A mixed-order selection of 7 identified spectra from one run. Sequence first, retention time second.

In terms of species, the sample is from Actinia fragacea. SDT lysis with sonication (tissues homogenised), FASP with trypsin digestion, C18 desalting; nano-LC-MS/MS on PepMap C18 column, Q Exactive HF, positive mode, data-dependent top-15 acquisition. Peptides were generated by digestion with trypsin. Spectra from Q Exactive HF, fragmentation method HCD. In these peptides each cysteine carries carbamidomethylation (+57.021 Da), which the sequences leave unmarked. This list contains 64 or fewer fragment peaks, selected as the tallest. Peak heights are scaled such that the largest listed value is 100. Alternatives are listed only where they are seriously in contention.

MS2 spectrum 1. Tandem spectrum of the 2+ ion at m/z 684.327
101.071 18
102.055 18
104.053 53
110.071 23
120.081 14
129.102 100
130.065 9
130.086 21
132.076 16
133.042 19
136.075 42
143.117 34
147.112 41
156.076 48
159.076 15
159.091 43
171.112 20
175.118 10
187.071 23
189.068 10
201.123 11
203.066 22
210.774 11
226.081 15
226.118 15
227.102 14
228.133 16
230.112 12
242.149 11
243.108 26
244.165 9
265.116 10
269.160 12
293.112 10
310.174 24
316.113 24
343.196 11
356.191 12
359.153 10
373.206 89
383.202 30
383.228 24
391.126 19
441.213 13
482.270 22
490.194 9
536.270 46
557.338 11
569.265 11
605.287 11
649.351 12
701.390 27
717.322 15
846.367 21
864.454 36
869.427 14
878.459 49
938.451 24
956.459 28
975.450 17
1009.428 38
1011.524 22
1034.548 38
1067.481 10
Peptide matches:
#1 SDMGVTQIYPEK 99%
Fragment annotation:
101.071 18 immonium Q
102.055 18 immonium E
104.053 53 immonium M
110.071 23 unknown
120.081 14 unknown
129.102 100 y1-H2O
130.065 9 unknown
130.086 21 y1-NH3
132.076 16 unknown
133.042 19 unknown
136.075 42 immonium Y
143.117 34 unknown
147.112 41 y1
156.076 48 unknown
159.076 15 unknown
159.091 43 unknown
171.112 20 unknown
175.118 10 unknown
187.071 23 unknown
189.068 10 unknown
201.123 11 unknown
203.066 22 b2
210.774 11 unknown
226.081 15 unknown
226.118 15 unknown
227.102 14 unknown
228.133 16 unknown
230.112 12 unknown
242.149 11 unknown
243.108 26 unknown
244.165 9 unknown
265.116 10 unknown
269.160 12 unknown
293.112 10 unknown
310.174 24 unknown
316.113 24 unknown
343.196 11 internal-TQI
356.191 12 unknown
359.153 10 unknown
373.206 89 y3
383.202 30 unknown
383.228 24 unknown
391.126 19 b4
441.213 13 unknown
482.270 22 unknown
490.194 9 b5
536.270 46 y4
557.338 11 unknown
569.265 11 unknown
605.287 11 unknown
649.351 12 y5
701.390 27 unknown
717.322 15 unknown
846.367 21 unknown
864.454 36 unknown
869.427 14 unknown
878.459 49 y7
938.451 24 unknown
956.459 28 unknown
975.450 17 unknown
1009.428 38 unknown
1011.524 22 unknown
1034.548 38 y9
1067.481 10 unknown
Eluted at 37.7 min

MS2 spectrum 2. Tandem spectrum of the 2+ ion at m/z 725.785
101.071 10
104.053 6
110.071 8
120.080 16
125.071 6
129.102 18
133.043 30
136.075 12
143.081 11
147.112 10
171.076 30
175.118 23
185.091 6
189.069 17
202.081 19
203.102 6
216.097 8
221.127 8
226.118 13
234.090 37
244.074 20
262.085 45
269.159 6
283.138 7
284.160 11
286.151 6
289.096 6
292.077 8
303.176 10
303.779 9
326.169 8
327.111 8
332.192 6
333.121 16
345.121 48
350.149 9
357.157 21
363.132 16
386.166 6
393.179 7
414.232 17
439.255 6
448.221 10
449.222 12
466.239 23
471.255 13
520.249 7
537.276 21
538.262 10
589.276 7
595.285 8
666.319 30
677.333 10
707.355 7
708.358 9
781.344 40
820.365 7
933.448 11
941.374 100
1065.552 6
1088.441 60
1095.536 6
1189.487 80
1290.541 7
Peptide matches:
#1 CTTFCDEAYQR 99%
Fragment annotation:
101.071 10 immonium Q
104.053 6 unknown
110.071 8 unknown
120.080 16 immonium F
125.071 6 unknown
129.102 18 unknown
133.043 30 a1
136.075 12 immonium Y
143.081 11 unknown
147.112 10 unknown
171.076 30 unknown
175.118 23 y1
185.091 6 internal-TT-H2O
189.069 17 unknown
202.081 19 unknown
203.102 6 internal-TT
216.097 8 unknown
221.127 8 unknown
226.118 13 unknown
234.090 37 a2
244.074 20 b2-H2O
262.085 45 b2
269.159 6 unknown
283.138 7 unknown
284.160 11 unknown
286.151 6 y2-NH3
289.096 6 unknown
292.077 8 unknown
303.176 10 y2
303.779 9 unknown
326.169 8 unknown
327.111 8 unknown
332.192 6 unknown
333.121 16 unknown
345.121 48 b3-H2O
350.149 9 unknown
357.157 21 unknown
363.132 16 b3
386.166 6 unknown
393.179 7 unknown
414.232 17 unknown
439.255 6 unknown
448.221 10 unknown
449.222 12 unknown
466.239 23 y3
471.255 13 unknown
520.249 7 y4-NH3
537.276 21 y4
538.262 10 unknown
589.276 7 unknown
595.285 8 unknown
666.319 30 y5
677.333 10 unknown
707.355 7 unknown
708.358 9 unknown
781.344 40 y6
820.365 7 unknown
933.448 11 unknown
941.374 100 y7
1065.552 6 unknown
1088.441 60 y8
1095.536 6 unknown
1189.487 80 y9
1290.541 7 y10
Eluted at 26.4 min

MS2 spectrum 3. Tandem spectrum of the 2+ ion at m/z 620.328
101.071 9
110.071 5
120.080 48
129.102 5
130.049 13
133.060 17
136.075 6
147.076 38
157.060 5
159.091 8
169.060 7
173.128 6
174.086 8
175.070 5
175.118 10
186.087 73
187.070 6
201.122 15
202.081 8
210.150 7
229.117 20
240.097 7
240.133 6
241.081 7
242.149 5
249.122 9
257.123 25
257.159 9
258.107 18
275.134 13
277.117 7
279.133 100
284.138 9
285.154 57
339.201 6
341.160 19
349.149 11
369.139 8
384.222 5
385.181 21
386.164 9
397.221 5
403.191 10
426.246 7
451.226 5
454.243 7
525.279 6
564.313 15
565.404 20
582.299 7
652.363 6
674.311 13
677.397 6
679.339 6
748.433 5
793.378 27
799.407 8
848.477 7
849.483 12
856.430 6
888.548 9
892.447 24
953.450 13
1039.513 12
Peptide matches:
#1 ANVVGPWIQQQ 99%
Fragment annotation:
101.071 9 immonium Q
110.071 5 unknown
120.080 48 unknown
129.102 5 unknown
130.049 13 y1-NH3
133.060 17 unknown
136.075 6 unknown
147.076 38 y1
157.060 5 unknown
159.091 8 immonium W
169.060 7 b2-NH3
173.128 6 unknown
174.086 8 unknown
175.070 5 unknown
175.118 10 unknown
186.087 73 b2
187.070 6 unknown
201.122 15 unknown
202.081 8 unknown
210.150 7 unknown
229.117 20 unknown
240.097 7 unknown
240.133 6 unknown
241.081 7 unknown
242.149 5 unknown
249.122 9 unknown
257.123 25 y2-H2O
257.159 9 a3
258.107 18 y2-NH3
275.134 13 y2
277.117 7 unknown
279.133 100 unknown
284.138 9 unknown
285.154 57 b3
339.201 6 unknown
341.160 19 internal-GPW
349.149 11 unknown
369.139 8 unknown
384.222 5 b4
385.181 21 y3-H2O
386.164 9 y3-NH3
397.221 5 internal-PWI
403.191 10 y3
426.246 7 unknown
451.226 5 unknown
454.243 7 internal-GPWI
525.279 6 internal-PWIQ
564.313 15 unknown
565.404 20 unknown
582.299 7 unknown
652.363 6 unknown
674.311 13 unknown
677.397 6 unknown
679.339 6 unknown
748.433 5 unknown
793.378 27 unknown
799.407 8 y6
848.477 7 unknown
849.483 12 unknown
856.430 6 y7
888.548 9 unknown
892.447 24 unknown
953.450 13 unknown
1039.513 12 unknown
Eluted at 55.2 min

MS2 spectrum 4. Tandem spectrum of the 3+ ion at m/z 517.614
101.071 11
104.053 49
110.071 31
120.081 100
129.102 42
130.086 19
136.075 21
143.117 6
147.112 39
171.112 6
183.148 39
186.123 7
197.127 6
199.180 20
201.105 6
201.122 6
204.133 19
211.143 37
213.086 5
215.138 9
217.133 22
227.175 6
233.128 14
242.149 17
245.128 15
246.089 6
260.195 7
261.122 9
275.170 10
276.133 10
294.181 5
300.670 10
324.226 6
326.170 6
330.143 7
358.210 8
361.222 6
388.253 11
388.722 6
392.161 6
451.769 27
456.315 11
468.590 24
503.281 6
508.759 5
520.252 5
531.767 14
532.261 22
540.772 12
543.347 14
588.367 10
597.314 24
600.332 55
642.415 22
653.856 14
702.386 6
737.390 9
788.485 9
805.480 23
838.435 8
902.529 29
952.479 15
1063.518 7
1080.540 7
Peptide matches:
#1 FPLIQNTHPDLAGK 99%
Fragment annotation:
101.071 11 immonium Q
104.053 49 unknown
110.071 31 immonium H
120.081 100 immonium F
129.102 42 y1-H2O
130.086 19 y1-NH3
136.075 21 unknown
143.117 6 unknown
147.112 39 y1
171.112 6 unknown
183.148 39 internal-PL-CO
186.123 7 y2-H2O
197.127 6 unknown
199.180 20 internal-LI-CO
201.105 6 unknown
201.122 6 unknown
204.133 19 y2
211.143 37 internal-PL
213.086 5 internal-PD
215.138 9 unknown
217.133 22 a2
227.175 6 internal-LI
233.128 14 unknown
242.149 17 internal-IQ
245.128 15 b2
246.089 6 unknown
260.195 7 unknown
261.122 9 unknown
275.170 10 y3
276.133 10 unknown
294.181 5 unknown
300.670 10 y6++
324.226 6 internal-PLI
326.170 6 internal-PDL
330.143 7 unknown
358.210 8 b3
361.222 6 unknown
388.253 11 y4
388.722 6 unknown
392.161 6 unknown
451.769 27 unknown
456.315 11 unknown
468.590 24 y13+++
503.281 6 y5
508.759 5 unknown
520.252 5 unknown
531.767 14 y10-H2O++
532.261 22 y10-NH3++
540.772 12 y10++
543.347 14 unknown
588.367 10 unknown
597.314 24 y11++
600.332 55 y6
642.415 22 unknown
653.856 14 y12++
702.386 6 y13++
737.390 9 y7
788.485 9 unknown
805.480 23 unknown
838.435 8 y8
902.529 29 unknown
952.479 15 y9
1063.518 7 y10-NH3
1080.540 7 y10
Eluted at 40.2 min

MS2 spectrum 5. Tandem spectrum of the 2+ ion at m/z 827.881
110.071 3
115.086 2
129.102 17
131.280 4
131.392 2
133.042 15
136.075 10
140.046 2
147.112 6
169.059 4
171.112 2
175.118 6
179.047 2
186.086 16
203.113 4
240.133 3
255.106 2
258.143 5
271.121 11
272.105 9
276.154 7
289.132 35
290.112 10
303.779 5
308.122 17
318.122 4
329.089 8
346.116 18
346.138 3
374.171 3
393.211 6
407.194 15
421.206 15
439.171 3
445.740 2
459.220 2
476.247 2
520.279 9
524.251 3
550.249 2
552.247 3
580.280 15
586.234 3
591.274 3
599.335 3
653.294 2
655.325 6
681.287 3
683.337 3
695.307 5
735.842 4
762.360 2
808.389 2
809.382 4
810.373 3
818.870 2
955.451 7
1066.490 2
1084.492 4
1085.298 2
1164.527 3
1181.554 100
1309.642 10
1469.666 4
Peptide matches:
#1 GQCKPEFLDQYNR 99%
Fragment annotation:
110.071 3 unknown
115.086 2 unknown
129.102 17 unknown
131.280 4 unknown
131.392 2 unknown
133.042 15 immonium C(cam)
136.075 10 immonium Y
140.046 2 unknown
147.112 6 unknown
169.059 4 b2-NH3
171.112 2 unknown
175.118 6 y1
179.047 2 unknown
186.086 16 b2
203.113 4 unknown
240.133 3 unknown
255.106 2 unknown
258.143 5 unknown
271.121 11 unknown
272.105 9 unknown
276.154 7 unknown
289.132 35 internal-CK
290.112 10 unknown
303.779 5 unknown
308.122 17 unknown
318.122 4 a3
329.089 8 b3-NH3
346.116 18 b3
346.138 3 unknown
374.171 3 internal-PEF
393.211 6 unknown
407.194 15 unknown
421.206 15 unknown
439.171 3 unknown
445.740 2 unknown
459.220 2 unknown
476.247 2 unknown
520.279 9 unknown
524.251 3 unknown
550.249 2 unknown
552.247 3 unknown
580.280 15 y4
586.234 3 unknown
591.274 3 y9++
599.335 3 unknown
653.294 2 unknown
655.325 6 y10++
681.287 3 unknown
683.337 3 unknown
695.307 5 y5
735.842 4 unknown
762.360 2 unknown
808.389 2 y6
809.382 4 unknown
810.373 3 unknown
818.870 2 parent-H2O++
955.451 7 y7
1066.490 2 y8-H2O
1084.492 4 y8
1085.298 2 unknown
1164.527 3 y9-NH3
1181.554 100 y9
1309.642 10 y10
1469.666 4 y11
Eluted at 29.4 min

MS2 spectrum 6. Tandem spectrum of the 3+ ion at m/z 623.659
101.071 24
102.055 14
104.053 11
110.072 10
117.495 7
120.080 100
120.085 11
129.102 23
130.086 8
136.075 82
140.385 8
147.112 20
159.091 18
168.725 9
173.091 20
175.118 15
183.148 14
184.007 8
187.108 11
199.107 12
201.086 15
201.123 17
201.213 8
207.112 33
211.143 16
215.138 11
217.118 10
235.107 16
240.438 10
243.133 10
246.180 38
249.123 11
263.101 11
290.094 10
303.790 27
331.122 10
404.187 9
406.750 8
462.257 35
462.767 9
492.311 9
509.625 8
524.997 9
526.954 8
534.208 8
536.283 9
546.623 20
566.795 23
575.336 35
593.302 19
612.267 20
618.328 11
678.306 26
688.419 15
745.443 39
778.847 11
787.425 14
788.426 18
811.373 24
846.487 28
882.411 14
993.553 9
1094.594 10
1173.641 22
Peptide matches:
#1 YAQSDLPTFTGLITDVK 99%
Fragment annotation:
101.071 24 immonium Q
102.055 14 unknown
104.053 11 unknown
110.072 10 unknown
117.495 7 unknown
120.080 100 immonium F
120.085 11 unknown
129.102 23 y1-H2O
130.086 8 y1-NH3
136.075 82 immonium Y
140.385 8 unknown
147.112 20 y1
159.091 18 unknown
168.725 9 unknown
173.091 20 unknown
175.118 15 unknown
183.148 14 internal-LP-CO
184.007 8 unknown
187.108 11 unknown
199.107 12 internal-PT
201.086 15 unknown
201.123 17 unknown
201.213 8 unknown
207.112 33 a2
211.143 16 internal-LP
215.138 11 internal-IT
217.118 10 unknown
235.107 16 b2
240.438 10 unknown
243.133 10 unknown
246.180 38 y2
249.123 11 internal-TF
263.101 11 unknown
290.094 10 unknown
303.790 27 unknown
331.122 10 internal-QSD
404.187 9 unknown
406.750 8 unknown
462.257 35 y4
462.767 9 unknown
492.311 9 unknown
509.625 8 unknown
524.997 9 unknown
526.954 8 unknown
534.208 8 unknown
536.283 9 unknown
546.623 20 unknown
566.795 23 unknown
575.336 35 y5
593.302 19 unknown
612.267 20 unknown
618.328 11 unknown
678.306 26 b6
688.419 15 y6
745.443 39 y7
778.847 11 unknown
787.425 14 unknown
788.426 18 unknown
811.373 24 unknown
846.487 28 y8
882.411 14 unknown
993.553 9 y9
1094.594 10 y10
1173.641 22 y11-H2O
Eluted at 70.7 min

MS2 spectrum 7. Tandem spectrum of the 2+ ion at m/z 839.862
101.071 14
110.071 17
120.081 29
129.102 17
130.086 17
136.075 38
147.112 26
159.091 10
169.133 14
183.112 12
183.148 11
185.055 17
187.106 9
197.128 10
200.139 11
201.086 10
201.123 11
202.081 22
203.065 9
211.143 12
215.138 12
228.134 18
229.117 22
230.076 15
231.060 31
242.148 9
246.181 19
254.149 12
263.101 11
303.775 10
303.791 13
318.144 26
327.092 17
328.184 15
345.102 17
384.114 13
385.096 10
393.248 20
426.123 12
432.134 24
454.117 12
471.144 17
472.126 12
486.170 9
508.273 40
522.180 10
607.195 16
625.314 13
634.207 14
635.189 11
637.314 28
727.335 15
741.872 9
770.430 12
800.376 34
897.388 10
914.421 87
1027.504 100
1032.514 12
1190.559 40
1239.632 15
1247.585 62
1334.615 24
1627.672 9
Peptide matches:
#1 DDNSGYINYEDFVK 99%
Fragment annotation:
101.071 14 unknown
110.071 17 unknown
120.081 29 immonium F
129.102 17 y1-H2O
130.086 17 y1-NH3
136.075 38 immonium Y
147.112 26 y1
159.091 10 unknown
169.133 14 unknown
183.112 12 unknown
183.148 11 unknown
185.055 17 unknown
187.106 9 unknown
197.128 10 unknown
200.139 11 internal-IN-CO
201.086 10 unknown
201.123 11 unknown
202.081 22 internal-NS
203.065 9 a2
211.143 12 unknown
215.138 12 unknown
228.134 18 internal-IN
229.117 22 unknown
230.076 15 internal-DN
231.060 31 b2
242.148 9 unknown
246.181 19 y2
254.149 12 unknown
263.101 11 internal-DF
303.775 10 unknown
303.791 13 unknown
318.144 26 unknown
327.092 17 b3-H2O
328.184 15 unknown
345.102 17 b3
384.114 13 unknown
385.096 10 unknown
393.248 20 y3
426.123 12 unknown
432.134 24 b4
454.117 12 unknown
471.144 17 b5-H2O
472.126 12 b5-NH3
486.170 9 unknown
508.273 40 y4
522.180 10 internal-NYED
607.195 16 unknown
625.314 13 unknown
634.207 14 b6-H2O
635.189 11 b6-NH3
637.314 28 y5
727.335 15 unknown
741.872 9 unknown
770.430 12 unknown
800.376 34 y6
897.388 10 y7-NH3
914.421 87 y7
1027.504 100 y8
1032.514 12 unknown
1190.559 40 y9
1239.632 15 unknown
1247.585 62 y10
1334.615 24 y11
1627.672 9 unknown
Eluted at 60.7 min